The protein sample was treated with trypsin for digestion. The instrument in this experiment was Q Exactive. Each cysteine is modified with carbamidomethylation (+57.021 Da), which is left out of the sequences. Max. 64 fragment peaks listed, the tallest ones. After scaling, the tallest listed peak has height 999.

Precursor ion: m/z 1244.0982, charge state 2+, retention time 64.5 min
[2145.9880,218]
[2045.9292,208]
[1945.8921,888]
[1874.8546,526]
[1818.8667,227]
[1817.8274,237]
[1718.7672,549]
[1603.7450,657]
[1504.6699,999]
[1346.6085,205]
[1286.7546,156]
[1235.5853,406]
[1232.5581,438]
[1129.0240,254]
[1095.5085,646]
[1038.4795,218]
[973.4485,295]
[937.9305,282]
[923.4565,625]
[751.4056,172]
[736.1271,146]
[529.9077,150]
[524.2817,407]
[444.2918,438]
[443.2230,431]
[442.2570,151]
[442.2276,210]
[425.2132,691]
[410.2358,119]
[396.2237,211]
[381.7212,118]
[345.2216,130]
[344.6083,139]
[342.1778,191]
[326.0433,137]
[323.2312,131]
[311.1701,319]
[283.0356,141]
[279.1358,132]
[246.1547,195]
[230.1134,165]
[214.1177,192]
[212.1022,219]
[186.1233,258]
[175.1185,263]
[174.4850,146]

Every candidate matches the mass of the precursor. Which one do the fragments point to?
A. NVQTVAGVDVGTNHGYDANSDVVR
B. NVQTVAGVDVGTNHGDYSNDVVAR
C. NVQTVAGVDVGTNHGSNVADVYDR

Option B: NVQTVAGVDVGTNHGDYSNDVVAR. Totals of matched b and y ions: 17 for A, 21 for B and 17 for C.

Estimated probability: 99%
Assignments:
175.1185  y1
186.1233  a2
212.1022  internal QT-18
214.1177  b2
230.1134  internal QT
246.1547  y2
342.1778  b3
345.2216  y3
425.2132  b4-18
443.2230  b4
444.2918  y4
524.2817  b5-18
751.4056  b8-18
923.4565  y8
937.9305  y18^2
973.4485  y19^2
1038.4795  y9
1095.5085  y10
1129.0240  y22-17^2
1232.5581  y11
1235.5853  parent-17^2
1346.6085  y12
1504.6699  y14
1603.7450  y15
1718.7672  y16
1817.8274  y17
1874.8546  y18
1945.8921  y19
2145.9880  y21